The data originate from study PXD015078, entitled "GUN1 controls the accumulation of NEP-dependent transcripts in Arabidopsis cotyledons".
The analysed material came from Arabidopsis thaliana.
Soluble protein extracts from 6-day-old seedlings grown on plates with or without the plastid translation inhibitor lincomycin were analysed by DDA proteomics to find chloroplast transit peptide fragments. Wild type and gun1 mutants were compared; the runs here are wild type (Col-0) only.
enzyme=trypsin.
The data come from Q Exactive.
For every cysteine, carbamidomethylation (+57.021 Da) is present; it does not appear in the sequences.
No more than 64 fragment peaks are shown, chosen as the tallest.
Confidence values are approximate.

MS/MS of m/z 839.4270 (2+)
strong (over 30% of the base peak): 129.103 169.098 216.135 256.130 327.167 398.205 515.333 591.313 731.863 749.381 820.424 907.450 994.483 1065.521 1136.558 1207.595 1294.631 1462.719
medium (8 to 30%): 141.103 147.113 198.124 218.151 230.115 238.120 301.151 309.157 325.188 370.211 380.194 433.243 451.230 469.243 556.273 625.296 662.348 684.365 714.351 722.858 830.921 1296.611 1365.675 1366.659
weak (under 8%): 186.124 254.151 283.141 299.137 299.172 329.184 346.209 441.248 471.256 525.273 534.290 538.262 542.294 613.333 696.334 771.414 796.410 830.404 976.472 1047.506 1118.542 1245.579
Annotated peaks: 147.113 = y1 +K; 218.151 = y2 +A; 346.209 = y3 +Q; 433.243 = y4 +S; 534.290 = y5 +T; 591.313 = y6 +G; 662.348 = y7 +A; 749.381 = y8 +S; 820.424 = y9 +A; 907.450 = y10 +S; 994.483 = y11 +S; 1065.521 = y12 +A; 1136.558 = y13 +A; 1207.595 = y14 +A; 1294.631 = y15 +S; 1365.675 = y16 +A; 1462.719 = y17 +P; 731.863 = y17^2; 216.135 = b2 +SK; 471.256 = b5 +PAS; 542.294 = b6 +A; 613.333 = b7 +A; 684.365 = b8 +A; 129.103 = y1-H2O; 329.184 = y3-NH3; 976.472 = y11-H2O; 1047.506 = y12-H2O; 1118.542 = y13-H2O; 722.858 = y17-H2O^2; 198.124 = b2-H2O; 525.273 = b6-NH3; 830.921 = precursor-NH3^2; 141.103 = PA-CO internal; 169.098 = PA internal; 230.115 = ASA internal; 238.120 = PAS-H2O internal; 256.130 = PAS internal; 301.151 = ASAA internal; 327.167 = PASA internal; 398.205 = PASAA internal; 469.243 = PASAAA internal
Hits: {"SKPASAAASSASAGTSQAK": "99%"}
Modified residues: none
Matched intensity: 85%
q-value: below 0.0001
Observed mass: 1676.839 Da
Order not shown by the fragments: S1-K2